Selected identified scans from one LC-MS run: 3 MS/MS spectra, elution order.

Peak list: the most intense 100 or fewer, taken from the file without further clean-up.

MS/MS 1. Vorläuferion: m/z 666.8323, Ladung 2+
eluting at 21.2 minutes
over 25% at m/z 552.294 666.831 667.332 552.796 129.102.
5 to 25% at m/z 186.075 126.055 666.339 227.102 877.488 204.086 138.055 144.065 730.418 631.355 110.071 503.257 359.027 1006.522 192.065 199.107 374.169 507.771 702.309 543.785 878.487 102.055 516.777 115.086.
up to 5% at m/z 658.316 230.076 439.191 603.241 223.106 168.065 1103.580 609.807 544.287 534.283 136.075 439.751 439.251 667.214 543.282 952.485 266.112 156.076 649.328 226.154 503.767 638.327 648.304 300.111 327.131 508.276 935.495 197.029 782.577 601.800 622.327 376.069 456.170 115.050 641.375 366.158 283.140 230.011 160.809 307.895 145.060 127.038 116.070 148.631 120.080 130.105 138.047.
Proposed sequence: GGDPEFVKRQEA
Confidence: 99%
Annotation: y9++ at 552.294; prec++ at 666.831; prec++ M+1 at 667.332; y9++ M+1 at 552.796; int PE at 227.102; y7+ at 877.488; y6+ at 730.418; y5+ at 631.355; y4+ at 503.257; y8+ at 1006.522; int PE-CO at 199.107; int PEF at 374.169; b7+ at 702.309; y9-NH3++ at 543.785; y7+ M+1 at 878.487; imm(E) at 102.055; prec-NH3++ at 658.316; b3+ at 230.076; b6+ at 603.241; y9+ at 1103.580; y10++ at 609.807; y9-NH3++ M+1 at 544.287; y7++ M+1 at 439.751; y7++ at 439.251; y8++ at 503.767; b4+ at 327.131; b5+ at 456.170; b2+ at 115.050; imm(F) at 120.080

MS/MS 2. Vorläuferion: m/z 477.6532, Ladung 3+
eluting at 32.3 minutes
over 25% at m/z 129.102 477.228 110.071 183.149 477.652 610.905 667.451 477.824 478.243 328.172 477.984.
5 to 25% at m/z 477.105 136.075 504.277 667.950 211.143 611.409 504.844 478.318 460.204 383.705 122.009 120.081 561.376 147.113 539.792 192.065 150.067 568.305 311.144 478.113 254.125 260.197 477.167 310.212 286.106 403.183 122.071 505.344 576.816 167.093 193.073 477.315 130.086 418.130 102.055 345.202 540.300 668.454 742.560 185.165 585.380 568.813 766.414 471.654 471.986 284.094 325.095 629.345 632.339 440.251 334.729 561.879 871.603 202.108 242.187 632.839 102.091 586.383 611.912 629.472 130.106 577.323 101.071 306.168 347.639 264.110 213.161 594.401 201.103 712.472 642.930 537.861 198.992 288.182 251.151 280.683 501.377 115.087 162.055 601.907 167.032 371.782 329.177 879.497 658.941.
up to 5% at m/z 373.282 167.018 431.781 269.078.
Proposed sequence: PLVIHEIKKIIK
Confidence: 99%
Annotation: y1-H2O+ at 129.102; imm(H) at 110.071; a2+ at 183.149; prec+++ at 477.652; y10++ at 610.905; y11++ at 667.451; prec+++ M+1 at 477.984; y11++ M+1 at 667.950; b2+ at 211.143; y10++ M+1 at 611.409; prec+++ M+2 at 478.318; y9++ at 561.376; y1+ at 147.113; y2+ at 260.197; b3+ at 310.212; y1-NH3+ at 130.086; imm(E) at 102.055; b6++ at 345.202; y11++ M+2 at 668.454; y6+ at 742.560; prec-H2O+++ at 471.654; prec-H2O+++ M+1 at 471.986; y9++ M+1 at 561.879; y7+ at 871.603; y2-H2O+ at 242.187; y10++ M+2 at 611.912; y5+ at 629.472; y1-H2O+ M+1 at 130.106; b11++ at 642.930; b5++ at 280.683; y4+ at 501.377; y10-H2O++ at 601.907; y6++ at 371.782; y11-NH3++ at 658.941; y3+ at 373.282

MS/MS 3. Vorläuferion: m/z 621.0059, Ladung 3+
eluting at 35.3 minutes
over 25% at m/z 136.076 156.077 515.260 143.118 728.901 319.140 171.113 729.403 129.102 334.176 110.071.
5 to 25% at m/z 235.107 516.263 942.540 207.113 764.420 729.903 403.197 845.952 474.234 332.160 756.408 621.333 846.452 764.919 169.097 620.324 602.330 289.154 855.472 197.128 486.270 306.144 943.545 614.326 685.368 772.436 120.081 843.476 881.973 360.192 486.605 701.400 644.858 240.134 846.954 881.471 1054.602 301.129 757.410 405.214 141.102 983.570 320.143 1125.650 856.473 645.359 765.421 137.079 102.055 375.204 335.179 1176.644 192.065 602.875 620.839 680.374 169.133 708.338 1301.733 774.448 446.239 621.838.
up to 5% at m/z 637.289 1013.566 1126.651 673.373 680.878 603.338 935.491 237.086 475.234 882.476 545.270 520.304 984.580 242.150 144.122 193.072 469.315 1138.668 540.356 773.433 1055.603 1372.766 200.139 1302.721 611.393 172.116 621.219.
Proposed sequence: VAYAPAYAAKVAAVPVYH
Confidence: 99%
Annotation: imm(Y) at 136.076; y1+ at 156.077; y4+ at 515.260; a2+ at 143.118; y14++ at 728.901; y2+ at 319.140; b2+ at 171.113; y14++ M+1 at 729.403; b3+ at 334.176; imm(H) at 110.071; int AY at 235.107; y4+ M+1 at 516.263; int AY-CO at 207.113; y15++ at 764.420; y14++ M+2 at 729.903; int AYAP at 403.197; y16++ at 845.952; int PAYAA at 474.234; int YAP at 332.160; y7+ at 756.408; y16++ M+1 at 846.452; y15++ M+1 at 764.919; int AP at 169.097; int PAYAAK at 602.330; y8+ at 855.472; int VP at 197.128; int AYA at 306.144; y5+ at 614.326; y6+ at 685.368; y17++ M+1 at 881.973; int PVY at 360.192; y12++ at 644.858; int APA at 240.134; y16++ M+2 at 846.954; y17++ at 881.471; y10+ at 1054.602; y2-H2O+ at 301.129; y7+ M+1 at 757.410; b4+ at 405.214; int AP-CO at 141.102; y9+ at 983.570; y2+ M+1 at 320.143; y11+ at 1125.650; y8+ M+1 at 856.473; y12++ M+1 at 645.359; y15++ M+2 at 765.421; imm(Y) M+1 at 137.079; b3+ M+1 at 335.179; b12+ at 1176.644; y13++ at 680.374; int VP-CO at 169.133; y11+ M+1 at 1126.651; y13++ M+1 at 680.878; int PAYAAK M+1 at 603.338; int PAYAA M+1 at 475.234; y17++ M+2 at 882.476; y9+ M+1 at 984.580; int VAA at 242.150; a2+ M+1 at 144.122; y10+ M+1 at 1055.603; int AK at 200.139; b2+ M+1 at 172.116

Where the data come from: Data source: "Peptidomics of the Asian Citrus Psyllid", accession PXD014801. The material is from Diaphorina citri. Digestion enzyme: none used. Measured on Orbitrap Fusion Lumos.